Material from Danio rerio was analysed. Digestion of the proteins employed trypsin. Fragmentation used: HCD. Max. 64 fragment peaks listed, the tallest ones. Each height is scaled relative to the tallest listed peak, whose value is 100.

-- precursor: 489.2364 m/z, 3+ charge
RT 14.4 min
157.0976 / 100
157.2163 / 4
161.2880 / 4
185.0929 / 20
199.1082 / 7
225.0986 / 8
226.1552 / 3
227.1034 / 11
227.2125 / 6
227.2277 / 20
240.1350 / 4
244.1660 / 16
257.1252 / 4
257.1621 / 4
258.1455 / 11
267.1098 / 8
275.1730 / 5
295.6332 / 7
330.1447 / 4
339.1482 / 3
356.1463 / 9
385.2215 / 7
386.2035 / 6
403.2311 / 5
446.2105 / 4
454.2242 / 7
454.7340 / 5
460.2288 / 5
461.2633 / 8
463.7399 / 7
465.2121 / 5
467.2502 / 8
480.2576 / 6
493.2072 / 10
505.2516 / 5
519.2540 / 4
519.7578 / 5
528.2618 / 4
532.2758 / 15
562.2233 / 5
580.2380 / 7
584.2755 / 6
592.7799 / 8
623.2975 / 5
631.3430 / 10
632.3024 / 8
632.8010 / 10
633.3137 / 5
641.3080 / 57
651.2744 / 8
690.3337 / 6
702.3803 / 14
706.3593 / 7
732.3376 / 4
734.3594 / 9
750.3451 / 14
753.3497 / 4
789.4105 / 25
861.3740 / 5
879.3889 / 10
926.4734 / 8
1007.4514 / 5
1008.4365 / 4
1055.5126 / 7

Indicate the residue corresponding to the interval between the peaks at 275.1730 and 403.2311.
Peak-to-peak difference 128.0581; matches glutamine (Q), residue mass 128.0586.

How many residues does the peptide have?
Residues: 13.

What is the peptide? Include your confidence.
SPPEEHSAVEQQK - 0.99

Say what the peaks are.
157.0976: a2+
185.0929: b2+
199.1082: internal-PE-CO
225.0986: internal-HS
227.1034: internal-PE
257.1252: internal-QQ
257.1621: y2-H2O+
258.1455: y2-NH3+
267.1098: internal-EH
275.1730: y2+
330.1447: b6-H2O++
339.1482: b6++
356.1463: internal-PEE
385.2215: y3-H2O+
386.2035: y3-NH3+
403.2311: y3+
454.7340: y8-H2O++
460.2288: y12+++
463.7399: y8++
493.2072: internal-PEEH
519.2540: y9-H2O++
528.2618: y9++
532.2758: y4+
580.2380: internal-PEEHS
584.2755: y10-NH3++
592.7799: y10++
631.3430: y5+
632.3024: y11-H2O++
632.8010: y11-NH3++
641.3080: y11++
651.2744: internal-PEEHSA
702.3803: y6+
789.4105: y7+
926.4734: y8+
1055.5126: y9+